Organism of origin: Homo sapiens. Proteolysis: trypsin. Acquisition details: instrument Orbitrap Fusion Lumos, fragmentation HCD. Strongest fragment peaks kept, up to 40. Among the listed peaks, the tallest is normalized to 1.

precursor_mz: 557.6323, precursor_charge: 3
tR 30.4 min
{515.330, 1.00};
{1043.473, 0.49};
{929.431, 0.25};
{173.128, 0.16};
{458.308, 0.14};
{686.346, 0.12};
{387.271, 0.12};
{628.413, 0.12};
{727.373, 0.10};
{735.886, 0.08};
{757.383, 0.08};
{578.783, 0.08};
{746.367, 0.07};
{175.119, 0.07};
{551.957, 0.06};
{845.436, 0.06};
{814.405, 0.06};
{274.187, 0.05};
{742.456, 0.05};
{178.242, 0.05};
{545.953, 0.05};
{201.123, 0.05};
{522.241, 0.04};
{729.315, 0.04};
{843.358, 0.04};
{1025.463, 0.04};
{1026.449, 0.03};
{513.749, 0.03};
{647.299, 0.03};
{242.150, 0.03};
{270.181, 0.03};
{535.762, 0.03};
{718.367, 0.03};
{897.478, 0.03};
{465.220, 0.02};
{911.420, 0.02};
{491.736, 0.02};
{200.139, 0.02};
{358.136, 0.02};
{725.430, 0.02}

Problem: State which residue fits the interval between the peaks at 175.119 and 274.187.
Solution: Gap of 99.068 observed, consistent with residue mass 99.068 for valine (V).

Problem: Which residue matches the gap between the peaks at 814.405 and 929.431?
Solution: Here the gap is 115.026, a match for aspartate (D) with its residue mass of 115.027.

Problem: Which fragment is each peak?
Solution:
173.13,a2
175.12,y1
201.12,b2
242.15,LGA internal
274.19,y2
358.14,AGDN internal
387.27,y3
458.31,y4
465.22,b9^2
515.33,y5
522.24,b10^2
551.96,parent-NH3^3
578.78,b11^2
628.41,y6
686.35,b6
725.43,y7-NH3
727.37,y14-NH3^2
735.89,y14^2
742.46,y7
757.38,b7
814.41,b8
897.48,y9-NH3
911.42,b9-H2O
929.43,b9
1025.46,b10-H2O
1026.45,b10-NH3
1043.47,b10

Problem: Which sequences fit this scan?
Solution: {"SLERAEAGDNLGALVR": 0.99}

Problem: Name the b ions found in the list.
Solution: b2, b6, b7, b8, b9, b10 and b11.

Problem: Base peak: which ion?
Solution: That's y5 at m/z 515.330, in other words the last 5 residues (GALVR), charge 1+.